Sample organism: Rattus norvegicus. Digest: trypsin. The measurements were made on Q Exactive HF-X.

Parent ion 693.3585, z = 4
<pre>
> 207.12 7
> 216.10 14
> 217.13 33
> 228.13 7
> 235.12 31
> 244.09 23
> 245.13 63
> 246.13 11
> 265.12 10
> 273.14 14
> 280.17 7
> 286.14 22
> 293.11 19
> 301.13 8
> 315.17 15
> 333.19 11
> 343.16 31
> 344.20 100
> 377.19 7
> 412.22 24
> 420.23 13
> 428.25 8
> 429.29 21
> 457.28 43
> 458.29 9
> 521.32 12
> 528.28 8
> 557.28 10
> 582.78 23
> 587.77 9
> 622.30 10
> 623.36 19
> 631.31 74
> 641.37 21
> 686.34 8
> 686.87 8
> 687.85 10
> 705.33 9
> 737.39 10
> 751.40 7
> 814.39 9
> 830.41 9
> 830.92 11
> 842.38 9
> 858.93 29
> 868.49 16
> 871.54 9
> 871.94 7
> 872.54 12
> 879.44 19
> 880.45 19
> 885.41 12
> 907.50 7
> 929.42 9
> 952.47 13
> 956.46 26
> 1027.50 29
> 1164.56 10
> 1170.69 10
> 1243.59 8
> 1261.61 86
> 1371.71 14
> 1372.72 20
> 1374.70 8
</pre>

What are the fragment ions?
b3+ = 344.20; y11+ = 1261.61; y11++ = 631.31; b2+ = 245.13; b4+ = 457.28; a2+ = 217.13; int. GGEV = 343.16; int. PH = 235.12; y16++ = 858.93; y9+ = 1027.50; y8+ = 956.46; int. PSIN = 412.22; y10++ = 582.78; int. GEV = 286.14; b6+ = 641.37; a4+ = 429.29; b6-H2O+ = 623.36; b8+ = 868.49; int. SIN = 315.17; y3+ = 420.23; y7+ = 885.41; y2+ = 333.19; y12++ = 687.85; y4+ = 557.28; y11-H2O++ = 622.30; y10+ = 1164.56; y13++ = 737.39; y15++ = 830.41; y6+ = 814.39; y11-H2O+ = 1243.59; y12+ = 1374.70; int. NW = 301.13

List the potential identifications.
1. PFVIPSINWGGEVIPHAAAQEHSWK: 0.99

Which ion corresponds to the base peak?
m/z 344.20 = b3+; the first 3 residues (PFV), charge 1+.

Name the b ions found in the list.
b2, b3, b4, b6 and b8.

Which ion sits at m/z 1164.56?
Ion: y10+. m/z: 1164.56. Corresponds to the last 10 residues (HAAAQEHSWK), charge 1+.

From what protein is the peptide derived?
Bile acid-CoA:amino acid N-acyltransferase (Baat, Q63276), residues 378 to 402.